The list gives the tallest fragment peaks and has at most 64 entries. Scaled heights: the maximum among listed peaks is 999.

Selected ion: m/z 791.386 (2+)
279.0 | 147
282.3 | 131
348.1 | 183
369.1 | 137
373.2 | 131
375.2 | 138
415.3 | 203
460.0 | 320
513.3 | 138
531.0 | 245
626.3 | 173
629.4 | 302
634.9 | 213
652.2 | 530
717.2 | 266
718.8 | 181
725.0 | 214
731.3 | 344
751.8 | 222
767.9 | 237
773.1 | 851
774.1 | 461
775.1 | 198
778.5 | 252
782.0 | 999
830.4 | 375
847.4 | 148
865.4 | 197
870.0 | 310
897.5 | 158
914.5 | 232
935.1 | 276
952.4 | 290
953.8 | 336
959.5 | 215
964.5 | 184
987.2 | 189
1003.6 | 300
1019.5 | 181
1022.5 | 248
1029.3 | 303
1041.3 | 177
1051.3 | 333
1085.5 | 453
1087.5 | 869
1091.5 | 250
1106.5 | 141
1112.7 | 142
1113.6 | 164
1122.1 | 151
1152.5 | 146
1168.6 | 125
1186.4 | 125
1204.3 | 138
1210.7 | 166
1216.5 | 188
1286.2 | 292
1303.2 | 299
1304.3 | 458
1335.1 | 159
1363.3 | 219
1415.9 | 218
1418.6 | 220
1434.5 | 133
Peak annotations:
- 373.2: y3
- 460.0: y4
- 717.2: y6
- 830.4: y7
- 959.5: y8
- 1087.5: y9
- 1216.5: y10
- 652.2: y11^2
- 279.0: b2
- 865.4: b7
- 1122.1: b9
- 782.0: precursor-H2O^2
Potential peptides:
  DYSEQEIQESIIK (confidence 0.99)
Modifications: none
Molecular formula: C68H108N16O27
Calculated monoisotopic mass: 1580.7570 Da
Share of listed intensity explained: 26%
Species: Homo sapiens

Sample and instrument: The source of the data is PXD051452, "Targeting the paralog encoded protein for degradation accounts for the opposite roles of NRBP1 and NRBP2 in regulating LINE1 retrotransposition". The sample material stems from Homo sapiens. Sample conditions: strain: MCF-7; material: cells; extract: immunoprecipitate, in-gel trypsin digest. Protease: trypsin. MS2 resolution: low (0.5 m/z tolerance).